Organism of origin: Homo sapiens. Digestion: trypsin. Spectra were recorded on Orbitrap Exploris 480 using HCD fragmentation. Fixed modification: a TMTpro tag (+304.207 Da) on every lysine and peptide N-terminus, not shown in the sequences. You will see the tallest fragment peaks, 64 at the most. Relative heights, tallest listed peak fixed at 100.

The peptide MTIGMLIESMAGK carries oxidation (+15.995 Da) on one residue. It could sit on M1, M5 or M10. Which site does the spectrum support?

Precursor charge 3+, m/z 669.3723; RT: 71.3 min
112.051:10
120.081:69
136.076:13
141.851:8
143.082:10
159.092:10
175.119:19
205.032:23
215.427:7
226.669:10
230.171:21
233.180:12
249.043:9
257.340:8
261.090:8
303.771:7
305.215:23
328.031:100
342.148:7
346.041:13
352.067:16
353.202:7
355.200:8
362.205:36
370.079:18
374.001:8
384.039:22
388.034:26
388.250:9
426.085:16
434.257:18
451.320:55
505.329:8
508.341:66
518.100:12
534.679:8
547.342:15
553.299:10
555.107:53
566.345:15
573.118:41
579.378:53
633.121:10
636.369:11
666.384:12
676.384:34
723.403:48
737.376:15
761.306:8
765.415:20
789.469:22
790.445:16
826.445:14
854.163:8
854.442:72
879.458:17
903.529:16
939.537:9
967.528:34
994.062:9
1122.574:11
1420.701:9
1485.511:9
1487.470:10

The location is M1: M[+15.9949]TIGMLIESMAGK. b2+ at 553.299, b3+ at 666.384 and b4+ at 723.403 will fit M1 but will not fit M5. Ion(s) b4+ at 723.403, b5+ at 854.442 and b6+ at 967.528: match for M1, no match for M10.

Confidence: confident, 99%
Explained peaks: b5+ = 854.442 | y2+ = 508.341 | y1+ = 451.320 | y3+ = 579.378 | b4+ = 723.403 | b6+ = 967.528 | whole tag = 305.215 | b6-CH4SO+ = 903.529 | b5-CH4SO+ = 790.445 | a5+ = 826.445 | b3+ = 666.384 | b2+ = 553.299 | a6+ = 939.537